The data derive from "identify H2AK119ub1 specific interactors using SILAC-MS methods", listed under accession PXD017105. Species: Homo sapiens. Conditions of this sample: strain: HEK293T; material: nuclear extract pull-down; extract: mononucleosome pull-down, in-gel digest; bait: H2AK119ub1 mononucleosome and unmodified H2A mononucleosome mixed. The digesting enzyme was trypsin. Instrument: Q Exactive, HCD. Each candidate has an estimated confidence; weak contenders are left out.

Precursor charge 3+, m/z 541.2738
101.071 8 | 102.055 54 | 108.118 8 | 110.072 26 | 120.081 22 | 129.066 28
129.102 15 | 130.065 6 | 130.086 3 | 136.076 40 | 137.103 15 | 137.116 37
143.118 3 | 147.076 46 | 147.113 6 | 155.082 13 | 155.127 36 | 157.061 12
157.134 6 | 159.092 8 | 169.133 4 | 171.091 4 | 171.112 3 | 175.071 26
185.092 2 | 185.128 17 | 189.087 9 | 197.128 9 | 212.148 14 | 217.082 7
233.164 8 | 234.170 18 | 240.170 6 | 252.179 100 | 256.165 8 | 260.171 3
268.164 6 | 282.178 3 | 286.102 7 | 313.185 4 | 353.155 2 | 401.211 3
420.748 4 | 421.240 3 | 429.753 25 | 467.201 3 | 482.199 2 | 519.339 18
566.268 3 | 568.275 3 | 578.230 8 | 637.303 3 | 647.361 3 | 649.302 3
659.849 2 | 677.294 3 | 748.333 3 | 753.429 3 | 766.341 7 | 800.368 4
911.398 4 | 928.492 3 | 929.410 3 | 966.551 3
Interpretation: SSEGSAHNVAYPGIPK(+8.01) [more likely than not]
Neutral mass: 1620.800 Da
Ion assignments: 155.127 y1; 252.179 y2; 519.339 y5; 260.171 y5(2+); 753.429 y7; 966.551 y9; 659.849 y13(2+); 175.071 b2; 137.116 y1-18; 234.170 y2-18; 157.061 b2-18; 286.102 b3-18; 677.294 b14-17(2+); 147.076 a2; 143.118 int(VA-28); 155.082 int(PG); 171.112 int(VA); 189.087 int(SE-28); 217.082 int(SE); 268.164 int(PGI); 353.155 int(GSAH); 102.055 E immonium; 110.072 H immonium; 136.076 Y immonium